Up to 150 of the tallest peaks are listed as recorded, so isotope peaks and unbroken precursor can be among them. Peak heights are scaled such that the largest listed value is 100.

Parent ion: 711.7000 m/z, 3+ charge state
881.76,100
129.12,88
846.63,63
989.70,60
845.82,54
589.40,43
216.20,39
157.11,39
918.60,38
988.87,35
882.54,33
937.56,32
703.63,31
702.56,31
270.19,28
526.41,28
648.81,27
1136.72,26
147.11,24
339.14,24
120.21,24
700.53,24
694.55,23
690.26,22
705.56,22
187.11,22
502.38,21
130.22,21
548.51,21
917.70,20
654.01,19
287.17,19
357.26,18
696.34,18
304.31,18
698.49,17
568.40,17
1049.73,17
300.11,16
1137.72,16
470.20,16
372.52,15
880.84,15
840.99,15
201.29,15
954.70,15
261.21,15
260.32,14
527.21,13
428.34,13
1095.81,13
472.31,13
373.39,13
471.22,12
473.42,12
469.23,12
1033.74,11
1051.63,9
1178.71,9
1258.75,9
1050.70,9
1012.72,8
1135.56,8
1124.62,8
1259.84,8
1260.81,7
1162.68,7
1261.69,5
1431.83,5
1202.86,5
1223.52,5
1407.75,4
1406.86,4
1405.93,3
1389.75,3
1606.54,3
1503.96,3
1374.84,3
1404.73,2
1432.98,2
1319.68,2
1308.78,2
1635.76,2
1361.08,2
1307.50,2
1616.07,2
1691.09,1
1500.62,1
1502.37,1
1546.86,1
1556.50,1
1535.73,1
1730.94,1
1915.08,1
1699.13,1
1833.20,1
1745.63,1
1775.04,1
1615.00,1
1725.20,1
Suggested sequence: GVSQAGVQ[Deamidated]FYHDLIDELIK
Conf.: likely
Explained peaks: 120.21: immonium F, 129.12: a2 or y1-H2O, 147.11: y1, 157.11: b2, 216.20: a3, 260.32: y2, 472.31: a6, 502.38: y4, 548.51: y9²⁺, 694.55: y11-H2O²⁺, 702.56: b13²⁺, 703.63: y11²⁺, 845.82: y14²⁺, 880.84: b16²⁺, 881.76: y15²⁺, 937.56: b17²⁺, 988.87: y17²⁺, 1095.81: y9, 1258.75: y10, 1259.84: y10 isotope, 1405.93: y11

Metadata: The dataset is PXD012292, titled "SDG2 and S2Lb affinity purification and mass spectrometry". In terms of species, the sample is from Arabidopsis thaliana. Conditions of this sample: material: seedlings; time: 10 days old. Protease for the digest: trypsin. The experiment used Orbitrap Fusion as its mass spectrometer. Fragments were measured at unit resolution, so match them within 0.5 m/z.